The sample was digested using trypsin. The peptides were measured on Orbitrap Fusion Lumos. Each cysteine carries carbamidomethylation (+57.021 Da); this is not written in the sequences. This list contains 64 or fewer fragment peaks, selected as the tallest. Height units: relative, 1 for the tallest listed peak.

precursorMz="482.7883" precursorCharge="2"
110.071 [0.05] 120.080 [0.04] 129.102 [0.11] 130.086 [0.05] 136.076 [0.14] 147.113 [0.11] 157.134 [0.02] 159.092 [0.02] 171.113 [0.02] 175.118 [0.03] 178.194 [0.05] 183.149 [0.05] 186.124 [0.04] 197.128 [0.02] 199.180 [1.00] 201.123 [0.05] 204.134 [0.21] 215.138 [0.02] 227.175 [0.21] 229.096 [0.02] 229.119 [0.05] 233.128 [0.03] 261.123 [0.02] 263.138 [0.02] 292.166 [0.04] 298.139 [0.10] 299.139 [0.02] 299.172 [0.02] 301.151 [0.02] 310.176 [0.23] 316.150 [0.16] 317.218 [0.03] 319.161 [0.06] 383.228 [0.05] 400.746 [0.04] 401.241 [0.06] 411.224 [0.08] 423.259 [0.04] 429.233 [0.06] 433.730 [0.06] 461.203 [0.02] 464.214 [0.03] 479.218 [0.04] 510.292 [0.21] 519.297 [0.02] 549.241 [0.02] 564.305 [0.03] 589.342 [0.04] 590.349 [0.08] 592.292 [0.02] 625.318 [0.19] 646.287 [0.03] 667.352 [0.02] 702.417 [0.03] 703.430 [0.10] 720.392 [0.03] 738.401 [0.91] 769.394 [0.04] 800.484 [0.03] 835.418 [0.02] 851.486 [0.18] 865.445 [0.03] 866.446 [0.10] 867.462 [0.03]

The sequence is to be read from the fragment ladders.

Precursor at m/z 482.7883 and 2+, hence neutral mass 963.562 Da.

With water plus a proton (19.018) as the starting point, the y ladder from the C-terminus reads:
y1 147.113: +128.095 = K
y2 310.176: +163.063 = Y
y3 423.259: +113.083 = L/I
y4 510.292: +87.033 = S
y5 625.318: +115.026 = D
y6 738.401: +113.083 = L/I
y7 851.486: +113.085 = L/I
Mass difference, last y ion to MH+: 113.08 = L/I

The match is ILIDSIYK (calculated mass 963.564 Da). The steps do not tell L from I, so the letters chosen there are not shown by the ladders.

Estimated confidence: 99%
Fragment matches: y1 147.113, y2 310.176, y3 423.259, y4 510.292, y5 625.318, y6 738.401, y7 851.486, b2 227.175, y1-H2O 129.102, y1-NH3 130.086, y2-H2O 292.166, y6-H2O 720.392, a2 199.180, int SI 201.123, int ID 229.119, int IDS-H2O 298.139, int IDS 316.150, int LIDS 429.233, immonium Y 136.076